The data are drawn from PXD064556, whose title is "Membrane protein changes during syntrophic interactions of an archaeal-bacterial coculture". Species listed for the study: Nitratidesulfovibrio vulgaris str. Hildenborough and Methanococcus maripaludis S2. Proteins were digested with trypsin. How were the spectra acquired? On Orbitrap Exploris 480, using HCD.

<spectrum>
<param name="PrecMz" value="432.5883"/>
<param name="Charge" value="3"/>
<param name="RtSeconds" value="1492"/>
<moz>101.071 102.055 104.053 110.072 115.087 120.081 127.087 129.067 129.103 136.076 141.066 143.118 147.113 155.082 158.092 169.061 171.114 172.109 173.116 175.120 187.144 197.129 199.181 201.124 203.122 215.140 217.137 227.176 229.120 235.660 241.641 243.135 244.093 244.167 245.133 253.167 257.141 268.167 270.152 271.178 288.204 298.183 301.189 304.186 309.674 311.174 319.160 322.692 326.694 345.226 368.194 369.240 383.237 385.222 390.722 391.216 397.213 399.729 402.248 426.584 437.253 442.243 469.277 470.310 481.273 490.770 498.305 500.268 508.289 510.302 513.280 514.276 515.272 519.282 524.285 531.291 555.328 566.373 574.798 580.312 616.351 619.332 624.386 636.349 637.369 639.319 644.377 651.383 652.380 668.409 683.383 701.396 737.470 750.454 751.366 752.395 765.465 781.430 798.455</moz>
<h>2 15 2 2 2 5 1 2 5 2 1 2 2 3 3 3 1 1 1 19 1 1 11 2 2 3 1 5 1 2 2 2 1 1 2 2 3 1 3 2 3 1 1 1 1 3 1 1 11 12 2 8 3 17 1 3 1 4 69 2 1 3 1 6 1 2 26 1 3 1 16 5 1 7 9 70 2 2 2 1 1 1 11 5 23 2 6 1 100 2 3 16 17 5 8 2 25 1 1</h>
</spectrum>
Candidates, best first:
1. LRDLPGLEGGLR: 0.99
Mods: none
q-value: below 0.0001
Neutral mass: 1294.743 Da
Peak labels:
m/z 102.055: imm E
m/z 127.087: b2-NH3^2
m/z 143.118: GL-CO internal
m/z 155.082: PG internal
m/z 158.092: y1-NH3
m/z 171.114: GL internal
m/z 173.116: y3^2
m/z 175.120: y1
m/z 201.124: DL-CO internal
m/z 215.140: LE-CO internal
m/z 229.120: DL internal
m/z 243.135: LE internal
m/z 244.093: EGG internal
m/z 253.167: b2-NH3
m/z 257.141: y5-H2O^2
m/z 268.167: LPG internal
m/z 271.178: y2-NH3
m/z 288.204: y2
m/z 298.183: b5^2
m/z 322.692: y6^2
m/z 326.694: b6^2
m/z 345.226: y3
m/z 368.194: b3-NH3
m/z 383.237: b7^2
m/z 385.222: b3
m/z 390.722: y8-H2O^2
m/z 391.216: y8-NH3^2
m/z 397.213: PGLE internal
m/z 399.729: y8^2
m/z 402.248: y4
m/z 426.584: precursor-H2O^3
m/z 470.310: a4
m/z 498.305: b4
m/z 513.280: y5-H2O
m/z 531.291: y5
m/z 624.386: a6
m/z 644.377: y6
m/z 652.380: b6
m/z 683.383: y7-H2O
m/z 701.396: y7
m/z 737.470: a7
m/z 765.465: b7
m/z 781.430: y8-NH3
m/z 798.455: y8